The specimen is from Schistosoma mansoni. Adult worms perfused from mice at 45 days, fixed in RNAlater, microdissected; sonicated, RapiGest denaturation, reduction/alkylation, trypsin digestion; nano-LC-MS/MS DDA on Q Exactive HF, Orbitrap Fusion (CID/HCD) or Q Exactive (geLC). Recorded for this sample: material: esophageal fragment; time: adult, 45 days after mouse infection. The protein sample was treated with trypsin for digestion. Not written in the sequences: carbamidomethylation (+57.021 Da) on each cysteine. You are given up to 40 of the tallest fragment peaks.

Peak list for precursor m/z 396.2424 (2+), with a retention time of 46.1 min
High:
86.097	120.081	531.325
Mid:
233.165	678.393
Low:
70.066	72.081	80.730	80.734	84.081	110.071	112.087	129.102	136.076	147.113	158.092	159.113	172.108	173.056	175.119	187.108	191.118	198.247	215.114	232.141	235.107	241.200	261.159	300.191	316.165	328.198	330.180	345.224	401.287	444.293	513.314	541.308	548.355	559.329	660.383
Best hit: LFSVIGR [99%]
Calculated monoisotopic mass: 790.4701 Da
Precursor error: +0.2 ppm
Intensity explained: 93%
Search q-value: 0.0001
Neutral mass: 790.470 Da
Fragment matches: imm. V 72.081, imm. L/I 86.097, imm. R-17 112.087, imm. F 120.081, y1-17 158.092, int SV-28 159.113, y1 175.119, int SV 187.108, y2-17 215.114, y2 232.141, a2 233.165, int FS 235.107, b2 261.159, int SVI 300.191, y3-17 328.198, b3-18 330.180, y3 345.224, y4 444.293, y5-18 513.314, y5 531.325, y6-18 660.383, y6 678.393